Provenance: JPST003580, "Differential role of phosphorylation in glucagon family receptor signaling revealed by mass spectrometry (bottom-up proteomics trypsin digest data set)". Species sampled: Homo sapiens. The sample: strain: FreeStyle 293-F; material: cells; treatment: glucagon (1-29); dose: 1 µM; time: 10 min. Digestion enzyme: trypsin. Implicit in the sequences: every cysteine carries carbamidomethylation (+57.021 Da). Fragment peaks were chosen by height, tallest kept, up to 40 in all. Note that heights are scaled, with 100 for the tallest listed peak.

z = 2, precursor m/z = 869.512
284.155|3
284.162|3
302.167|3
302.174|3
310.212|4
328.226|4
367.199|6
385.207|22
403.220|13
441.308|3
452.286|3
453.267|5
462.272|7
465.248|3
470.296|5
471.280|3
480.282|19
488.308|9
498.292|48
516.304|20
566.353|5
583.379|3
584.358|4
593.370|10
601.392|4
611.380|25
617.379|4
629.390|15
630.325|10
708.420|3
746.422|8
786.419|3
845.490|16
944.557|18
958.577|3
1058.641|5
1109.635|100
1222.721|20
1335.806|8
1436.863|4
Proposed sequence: VSGLRGPLLESLGGRAR (low, 60%)
Interpreted peaks: {"516.30": "y5", "629.39": "y6", "1109.64": "b11", "1222.72": "b12"}